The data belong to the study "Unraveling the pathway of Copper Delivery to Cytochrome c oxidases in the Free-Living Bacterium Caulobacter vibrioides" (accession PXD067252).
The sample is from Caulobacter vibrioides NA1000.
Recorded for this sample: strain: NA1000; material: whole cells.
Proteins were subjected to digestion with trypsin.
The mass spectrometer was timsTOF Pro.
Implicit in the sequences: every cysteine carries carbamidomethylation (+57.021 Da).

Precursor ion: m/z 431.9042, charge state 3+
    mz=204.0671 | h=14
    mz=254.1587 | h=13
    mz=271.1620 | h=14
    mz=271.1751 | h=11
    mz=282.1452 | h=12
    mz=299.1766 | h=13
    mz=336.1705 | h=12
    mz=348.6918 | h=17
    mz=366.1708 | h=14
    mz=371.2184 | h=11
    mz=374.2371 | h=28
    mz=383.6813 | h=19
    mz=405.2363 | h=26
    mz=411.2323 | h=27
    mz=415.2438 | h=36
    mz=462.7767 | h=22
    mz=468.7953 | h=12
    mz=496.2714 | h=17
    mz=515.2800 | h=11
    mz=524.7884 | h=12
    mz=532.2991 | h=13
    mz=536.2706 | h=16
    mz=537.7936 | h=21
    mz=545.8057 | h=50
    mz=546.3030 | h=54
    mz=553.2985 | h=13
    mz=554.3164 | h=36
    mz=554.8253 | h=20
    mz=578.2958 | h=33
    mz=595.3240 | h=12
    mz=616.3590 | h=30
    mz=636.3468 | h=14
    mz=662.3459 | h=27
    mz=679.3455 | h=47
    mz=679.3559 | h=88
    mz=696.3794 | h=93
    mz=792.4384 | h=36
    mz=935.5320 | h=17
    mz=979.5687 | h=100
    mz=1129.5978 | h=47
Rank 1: WQGLLTYTRR, almost certain
Modifications: none
Molecular formula: C59H92N18O15
Monoisotopic mass: 1292.6990 Da
Mass error: -6.3 ppm
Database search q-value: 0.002
Stretches of unproven order: G3-L4, Y7-R10
Fragment assignments:
595.3240: y4
696.3794: y5
348.6918: y5^2+
405.2363: y6^2+
979.5687: y8
554.3164: y9^2+
415.2438: y3-NH3
578.2958: y4-NH3
679.3559: y5-NH3
792.4384: y6-NH3
545.8057: y9-NH3^2+
546.3030: y9-NH3^2+ iso1